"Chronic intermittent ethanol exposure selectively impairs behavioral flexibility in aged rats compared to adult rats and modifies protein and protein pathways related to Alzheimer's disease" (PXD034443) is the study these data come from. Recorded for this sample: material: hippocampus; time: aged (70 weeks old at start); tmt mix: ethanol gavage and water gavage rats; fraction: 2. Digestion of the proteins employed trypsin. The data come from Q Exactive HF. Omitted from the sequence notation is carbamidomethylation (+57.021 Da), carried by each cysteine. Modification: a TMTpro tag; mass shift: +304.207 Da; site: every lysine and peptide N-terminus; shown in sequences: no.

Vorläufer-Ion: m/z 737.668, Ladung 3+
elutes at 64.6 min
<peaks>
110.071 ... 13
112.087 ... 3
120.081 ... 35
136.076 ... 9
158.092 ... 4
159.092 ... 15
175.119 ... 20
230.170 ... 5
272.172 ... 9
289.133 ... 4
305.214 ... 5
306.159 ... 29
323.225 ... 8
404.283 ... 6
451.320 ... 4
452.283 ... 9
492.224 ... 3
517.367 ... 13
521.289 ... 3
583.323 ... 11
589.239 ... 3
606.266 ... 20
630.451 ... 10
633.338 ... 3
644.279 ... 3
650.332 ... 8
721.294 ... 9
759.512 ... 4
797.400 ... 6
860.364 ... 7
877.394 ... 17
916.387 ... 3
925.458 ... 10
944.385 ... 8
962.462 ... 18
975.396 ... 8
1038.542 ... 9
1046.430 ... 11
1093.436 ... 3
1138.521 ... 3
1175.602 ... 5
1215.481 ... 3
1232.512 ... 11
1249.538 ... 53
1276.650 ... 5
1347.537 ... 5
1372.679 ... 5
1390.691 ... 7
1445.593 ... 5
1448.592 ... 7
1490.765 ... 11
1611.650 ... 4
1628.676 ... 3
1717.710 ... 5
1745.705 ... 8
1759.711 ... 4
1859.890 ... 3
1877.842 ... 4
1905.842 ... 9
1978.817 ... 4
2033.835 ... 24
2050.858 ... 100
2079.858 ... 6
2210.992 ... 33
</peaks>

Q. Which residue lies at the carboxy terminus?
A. Arginine, symbol R.

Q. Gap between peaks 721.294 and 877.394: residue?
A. Between the peaks lies a gap of 156.100, matching arginine (R), for which the residue mass is 156.101.

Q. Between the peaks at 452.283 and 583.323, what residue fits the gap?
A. For a gap of 131.040, the match is methionine (M), with residue mass 131.040.

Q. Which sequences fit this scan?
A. FMYTDWADRDNGEMR
Probability: 99%
Competing matches: none close

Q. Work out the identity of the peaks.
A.
mz,ion
1249.538,y10+
120.081,imm(F)
2210.992,precursor+
306.159,y2+
606.266,y5+
175.119,y1+
962.462,b5+
877.394,y7+
159.092,imm(W)
1046.430,y9-NH3+
583.323,b2+
1232.512,y10-NH3+
136.076,imm(Y)
1905.842,b13+
721.294,y6+
452.283,b1+
975.396,y8-NH3+
860.364,y7-NH3+
1448.592,y12-NH3+
305.214,tag ion
1347.537,y11-NH3+
158.092,y1-NH3+
1759.711,y14+
289.133,y2-NH3+
1877.842,a13+
1611.650,y13-NH3+
589.239,y5-NH3+
492.224,y4+
112.087,imm(R-NH3)
1628.676,y13+